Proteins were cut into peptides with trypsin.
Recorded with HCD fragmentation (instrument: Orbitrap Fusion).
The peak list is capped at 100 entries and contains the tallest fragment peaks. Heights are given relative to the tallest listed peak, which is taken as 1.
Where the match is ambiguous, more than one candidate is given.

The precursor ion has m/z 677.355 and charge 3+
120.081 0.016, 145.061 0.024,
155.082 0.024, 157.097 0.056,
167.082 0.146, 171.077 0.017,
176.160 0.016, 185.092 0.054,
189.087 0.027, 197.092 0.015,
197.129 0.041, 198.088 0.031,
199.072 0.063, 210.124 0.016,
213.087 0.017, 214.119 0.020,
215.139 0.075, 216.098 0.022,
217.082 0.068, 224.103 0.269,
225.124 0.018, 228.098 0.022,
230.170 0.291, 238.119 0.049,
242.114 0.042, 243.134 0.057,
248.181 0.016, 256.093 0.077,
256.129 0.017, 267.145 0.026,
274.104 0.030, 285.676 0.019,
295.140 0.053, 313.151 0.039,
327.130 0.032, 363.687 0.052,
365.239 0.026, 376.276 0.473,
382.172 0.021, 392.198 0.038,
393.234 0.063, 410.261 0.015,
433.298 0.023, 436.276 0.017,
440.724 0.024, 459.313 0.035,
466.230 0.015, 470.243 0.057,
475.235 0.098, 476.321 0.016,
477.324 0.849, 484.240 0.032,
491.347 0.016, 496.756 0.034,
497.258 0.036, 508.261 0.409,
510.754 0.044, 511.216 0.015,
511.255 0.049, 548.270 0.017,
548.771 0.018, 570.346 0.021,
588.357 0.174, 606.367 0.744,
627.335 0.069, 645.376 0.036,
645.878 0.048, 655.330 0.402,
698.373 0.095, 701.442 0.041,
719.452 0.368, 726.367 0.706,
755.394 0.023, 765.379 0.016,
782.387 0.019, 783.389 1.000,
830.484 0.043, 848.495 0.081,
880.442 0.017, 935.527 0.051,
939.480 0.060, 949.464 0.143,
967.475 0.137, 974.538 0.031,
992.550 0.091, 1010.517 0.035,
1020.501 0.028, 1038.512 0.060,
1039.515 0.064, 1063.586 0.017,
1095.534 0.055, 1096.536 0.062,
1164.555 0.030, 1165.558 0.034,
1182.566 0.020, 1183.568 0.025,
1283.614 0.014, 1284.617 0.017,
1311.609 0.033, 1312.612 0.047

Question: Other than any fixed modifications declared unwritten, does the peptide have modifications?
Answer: Yes. Modification entry: a TMT 6/10/11-plex tag on the N-terminus and a TMT 6/10/11-plex tag on K15.

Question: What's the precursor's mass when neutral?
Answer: Subtract 1.00728 from the m/z and multiply the result by 3: 2029.043 Da.

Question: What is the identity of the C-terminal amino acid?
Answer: Lysine, i.e. K.

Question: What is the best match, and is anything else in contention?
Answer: (+229.16)-YDFAGPSAGSELETK(+229.16) [99%]

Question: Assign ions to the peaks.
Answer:
376.28,y1
477.32,y2
606.37,y3
719.45,y4
848.50,y5
935.53,y6
992.55,y7
1063.59,y8
393.23,b1
508.26,b2
655.33,b3
726.37,b4
783.39,b5
880.44,b6
967.48,b7
1038.51,b8
1095.53,b9
1182.57,b10
1311.61,b11
459.31,y2-H2O
588.36,y3-H2O
701.44,y4-H2O
830.48,y5-H2O
974.54,y7-H2O
765.38,b5-H2O
949.46,b7-H2O
1020.50,b8-H2O
1164.56,b10-H2O
365.24,a1
627.34,a3
698.37,a4
755.39,a5
939.48,a7
1010.52,a8
1283.61,a11
145.06,int. GS
155.08,int. GP
157.10,int. PS-CO
167.08,int. PS-H2O
185.09,int. PS
189.09,int. SE-CO
198.09,int. SAG-H2O
199.07,int. SE-H2O
215.14,int. EL-CO
216.10,int. SAG
217.08,int. SE
224.10,int. GPS-H2O
225.12,int. EL-H2O
238.12,int. PSA-H2O
242.11,int. GPS
243.13,int. EL
256.09,int. GSE-H2O
256.13,int. PSA
274.10,int. GSE
313.15,int. AGPS
120.08,imm F
230.17,intact tag
1039.52,b8 iso1
1096.54,b9 iso1
1165.56,b10-H2O iso1
1183.57,b10 iso1
1284.62,a11 iso1
1312.61,b11 iso1

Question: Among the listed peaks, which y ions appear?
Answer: y1, y2, y3, y4, y5, y6, y7 and y8.

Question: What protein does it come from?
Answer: Zinc carboxypeptidase A 1 (CG2915, Q86P95), residues 299 to 313 (other genes whose proteins hold it: 1).

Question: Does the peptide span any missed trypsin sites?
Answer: No.

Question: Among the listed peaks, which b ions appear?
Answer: b1, b2, b3, b4, b5, b6, b7, b8, b9, b10 and b11.